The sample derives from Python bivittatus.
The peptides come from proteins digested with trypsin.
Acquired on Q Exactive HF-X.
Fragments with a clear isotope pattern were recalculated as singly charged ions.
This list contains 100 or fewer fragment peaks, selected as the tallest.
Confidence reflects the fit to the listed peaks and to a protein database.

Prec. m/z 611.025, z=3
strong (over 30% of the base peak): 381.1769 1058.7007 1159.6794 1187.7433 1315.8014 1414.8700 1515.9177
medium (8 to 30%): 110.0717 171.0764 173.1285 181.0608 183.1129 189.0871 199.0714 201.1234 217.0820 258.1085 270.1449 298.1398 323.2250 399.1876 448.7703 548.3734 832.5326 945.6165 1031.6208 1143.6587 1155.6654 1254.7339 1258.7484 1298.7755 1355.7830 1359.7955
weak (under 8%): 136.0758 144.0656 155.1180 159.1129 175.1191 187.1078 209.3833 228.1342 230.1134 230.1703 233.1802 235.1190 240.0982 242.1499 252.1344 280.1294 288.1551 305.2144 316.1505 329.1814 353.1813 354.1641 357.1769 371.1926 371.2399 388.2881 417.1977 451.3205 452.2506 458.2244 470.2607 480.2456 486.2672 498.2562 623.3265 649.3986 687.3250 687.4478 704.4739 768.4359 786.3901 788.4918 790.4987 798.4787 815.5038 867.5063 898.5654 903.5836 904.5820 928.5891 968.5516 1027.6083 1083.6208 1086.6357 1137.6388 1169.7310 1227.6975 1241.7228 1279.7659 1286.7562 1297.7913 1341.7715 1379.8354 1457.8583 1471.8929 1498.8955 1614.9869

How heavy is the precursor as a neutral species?
1830.053 Da, where the mass equals 3 times (m/z − 1.00728).

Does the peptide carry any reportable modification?
Yes, a TMTpro tag on K13.

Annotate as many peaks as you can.
451.3205: y1
548.3734: y2
704.4739: y3
832.5326: y4
945.6165: y5
1058.7007: y6
1187.7433: y7
1315.8014: y8
1414.8700: y9
1515.9177: y10
1614.9869: y11
217.0820: b2
316.1505: b3
417.1977: b4
687.4478: y3-17
815.5038: y4-17
928.5891: y5-17
1169.7310: y7-18
1297.7913: y8-18
1298.7755: y8-17
649.3986: y8-18(2+)
1498.8955: y10-17
199.0714: b2-18
298.1398: b3-18
399.1876: b4-18
498.2562: b5-18
189.0871: a2
288.1551: a3
159.1129: int. SV-28
173.1285: int. VT-28
183.1129: int. VT-18
187.1078: int. SV
201.1234: int. VT
228.1342: int. VQ
230.1134: int. QE-28
240.0982: int. QE-18
242.1499: int. LQ
258.1085: int. QE
329.1814: int. TVQ
353.1813: int. QEI-18
357.1769: int. VQE
371.1926: int. QEI
458.2244: int. TVQE
470.2607: int. VQEI
305.2144: tag ion

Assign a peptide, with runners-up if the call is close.
1. ESVTVQEILQRPK(tmtpro) [very high]

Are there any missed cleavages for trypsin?
Missed sites: 0.

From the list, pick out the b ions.
b2, b3 and b4.

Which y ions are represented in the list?
y1, y2, y3, y4, y5, y6, y7, y8, y9, y10 and y11.